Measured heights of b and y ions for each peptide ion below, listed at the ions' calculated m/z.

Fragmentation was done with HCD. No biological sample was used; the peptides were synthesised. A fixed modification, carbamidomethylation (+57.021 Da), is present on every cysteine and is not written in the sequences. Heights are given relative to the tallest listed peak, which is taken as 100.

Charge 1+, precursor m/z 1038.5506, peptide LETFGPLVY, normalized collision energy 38
182.081 (17) (y1)
243.134 (100) (b2)
281.150 (53) (y2)
344.182 (42) (b3)
394.234 (14) (y3)
491.286 (14) (y4)
548.271 (5) (b5)
645.324 (6) (b6)
695.376 (1) (y6)
758.408 (1) (b7)

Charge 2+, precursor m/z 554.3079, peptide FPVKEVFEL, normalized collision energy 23
132.102 (43) (y1)
245.128 (14) (b2)
261.145 (17) (y2)
344.197 (7) (b3)
408.213 (8) (y3)
424.239 (5) (b7^2)
480.774 (81) (y8^2)
488.761 (100) (b8^2)
700.403 (25) (b6)
764.419 (10) (y6)
847.471 (58) (b7)
863.487 (32) (y7)
960.540 (19) (y8)
976.514 (76) (b8)

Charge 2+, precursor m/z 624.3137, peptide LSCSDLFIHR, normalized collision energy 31
175.119 (29) (y1)
201.123 (18) (b2)
312.178 (44) (y2)
361.154 (2) (b3)
425.262 (31) (y3)
444.240 (3) (y7^2)
524.256 (59) (y8^2)
563.213 (8) (b5)
567.772 (61) (y9^2)
572.330 (52) (y4)
685.414 (46) (y5)
800.441 (43) (y6)
823.365 (3) (b7)
887.473 (100) (y7)
1047.504 (55) (y8)
1134.536 (33) (y9)